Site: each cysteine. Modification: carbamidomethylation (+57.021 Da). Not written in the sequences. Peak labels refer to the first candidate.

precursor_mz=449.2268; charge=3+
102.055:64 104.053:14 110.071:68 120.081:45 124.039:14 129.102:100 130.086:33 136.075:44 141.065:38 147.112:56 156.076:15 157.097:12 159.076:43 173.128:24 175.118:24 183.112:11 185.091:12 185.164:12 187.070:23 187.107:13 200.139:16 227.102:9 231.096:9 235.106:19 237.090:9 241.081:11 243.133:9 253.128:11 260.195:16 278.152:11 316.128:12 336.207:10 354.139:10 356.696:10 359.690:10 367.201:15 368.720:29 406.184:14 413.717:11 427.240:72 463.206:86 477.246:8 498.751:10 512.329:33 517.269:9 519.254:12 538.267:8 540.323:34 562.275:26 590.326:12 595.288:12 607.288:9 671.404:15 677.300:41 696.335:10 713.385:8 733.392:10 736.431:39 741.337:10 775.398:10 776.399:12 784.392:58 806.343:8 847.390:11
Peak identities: y(1) at 175.12; y(3) at 406.18; y(4) at 463.21; y(5) at 562.28; y(6) at 677.30; y(7) at 806.34; y(11)++ at 595.29; b(4) at 427.24; b(5) at 540.32; b(7) at 784.39; a(5) at 512.33; imm(E) at 102.06
Interpretation: RGVNIEDVGACR
Match probability: 0.99
Precursor mass error: +1.3 ppm
Share of listed intensity explained: 32%
Backbone bonds with an ion: 8 of 11
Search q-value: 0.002
Cleavage: one end was not made by the enzyme
Residues whose order the peaks leave open: G2-N4, A10-C11

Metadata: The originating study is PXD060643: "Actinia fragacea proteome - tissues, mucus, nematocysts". Organism(s): Actinia fragacea. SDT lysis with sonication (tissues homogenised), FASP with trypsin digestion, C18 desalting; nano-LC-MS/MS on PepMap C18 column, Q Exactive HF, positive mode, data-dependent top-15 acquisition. Recorded for this sample: extract: SDT buffer protein extract, trypsin digest. The enzyme used for digestion was trypsin. Mass spectrometer: Q Exactive HF.